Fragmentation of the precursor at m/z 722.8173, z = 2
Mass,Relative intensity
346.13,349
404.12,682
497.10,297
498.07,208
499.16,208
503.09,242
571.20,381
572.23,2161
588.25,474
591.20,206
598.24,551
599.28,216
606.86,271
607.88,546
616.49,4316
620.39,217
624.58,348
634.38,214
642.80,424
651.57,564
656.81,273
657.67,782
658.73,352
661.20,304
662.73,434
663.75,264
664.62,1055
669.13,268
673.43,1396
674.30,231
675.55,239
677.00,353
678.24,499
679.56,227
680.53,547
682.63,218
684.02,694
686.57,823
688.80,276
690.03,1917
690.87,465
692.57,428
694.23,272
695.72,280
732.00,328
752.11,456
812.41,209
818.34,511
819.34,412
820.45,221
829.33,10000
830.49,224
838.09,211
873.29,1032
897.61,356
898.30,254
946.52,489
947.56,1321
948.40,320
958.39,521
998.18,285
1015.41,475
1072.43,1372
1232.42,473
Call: VLC[Carbamidomethyl]GGEPC[Carbamidomethyl]PENGR, near certain, 99%
Mods: carbamidomethylation on C3 and carbamidomethylation on C8
Mass error: -2.4 ppm
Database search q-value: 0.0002
Measured neutral mass: 1443.620 Da
Order taken from the database: P7-C8, P9-E10, N11-R13
Assignments:
346.13	y3
572.23	y5
588.25	a6
598.24	b6-H2O
599.28	b6-H2O iso1
616.49	y11^2 or b6
673.43	y12^2
829.33	y7
830.49	y7 iso1
873.29	b8
958.39	y8
1015.41	y9
1072.43	y10
1232.42	y11

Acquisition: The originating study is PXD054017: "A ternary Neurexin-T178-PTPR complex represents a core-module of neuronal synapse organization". Organisms in this study: Mus musculus and Rattus norvegicus. Recorded for this sample: material: brain membrane fraction; treatment: affinity purification with anti-NRX1A; method: Orbitrap Elite, CID top10. Digested with trypsin. Fragmentation technique: CID. The fragment scans are low resolution (about ±0.5 m/z).